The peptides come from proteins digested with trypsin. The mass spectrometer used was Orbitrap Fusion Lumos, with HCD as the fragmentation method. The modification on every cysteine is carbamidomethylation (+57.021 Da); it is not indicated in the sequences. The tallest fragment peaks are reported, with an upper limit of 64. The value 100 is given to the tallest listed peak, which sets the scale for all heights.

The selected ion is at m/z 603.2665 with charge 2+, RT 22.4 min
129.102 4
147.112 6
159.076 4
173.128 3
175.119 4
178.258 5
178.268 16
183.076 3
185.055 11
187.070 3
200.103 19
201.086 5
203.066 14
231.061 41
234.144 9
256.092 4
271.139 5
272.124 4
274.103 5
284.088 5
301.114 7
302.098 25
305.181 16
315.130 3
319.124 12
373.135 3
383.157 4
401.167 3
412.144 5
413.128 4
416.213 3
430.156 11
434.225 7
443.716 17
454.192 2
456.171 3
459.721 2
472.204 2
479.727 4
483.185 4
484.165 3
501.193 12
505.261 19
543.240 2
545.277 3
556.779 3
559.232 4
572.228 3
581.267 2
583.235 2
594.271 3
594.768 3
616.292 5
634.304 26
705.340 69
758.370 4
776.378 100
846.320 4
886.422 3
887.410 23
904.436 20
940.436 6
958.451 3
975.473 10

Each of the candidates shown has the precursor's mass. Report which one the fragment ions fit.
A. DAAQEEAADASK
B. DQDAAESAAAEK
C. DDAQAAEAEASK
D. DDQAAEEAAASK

C. b and y ions that find a matching peak: 4 for A, 5 for B, 15 for C and 9 for D.

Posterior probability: 0.99
Fragment assignments:
776.38  y8
705.34  y7
231.06  b2
634.30  y6
302.10  b3
887.41  y9-NH3
904.44  y9
200.10  int. AQ
505.26  y5
443.72  y9-H2O++
305.18  y3
203.07  a2
501.19  b5
430.16  b4
975.47  y10
234.14  y2
434.23  y4
147.11  y1
284.09  b3-H2O
271.14  int. AQA
412.14  b4-H2O
616.29  y6-H2O
274.10  a3
201.09  int. AE
159.08  int. AS
479.73  y10-NH3++
758.37  y8-H2O
272.12  int. AAE
129.10  y1-H2O
413.13  b4-NH3
483.19  b5-H2O
484.17  b5-NH3
315.13  int. DAQ
572.23  b6
183.08  int. AE-H2O
886.42  y9-H2O
187.07  int. DA
401.17  int. AEAE
416.21  y4-H2O
958.45  y10-NH3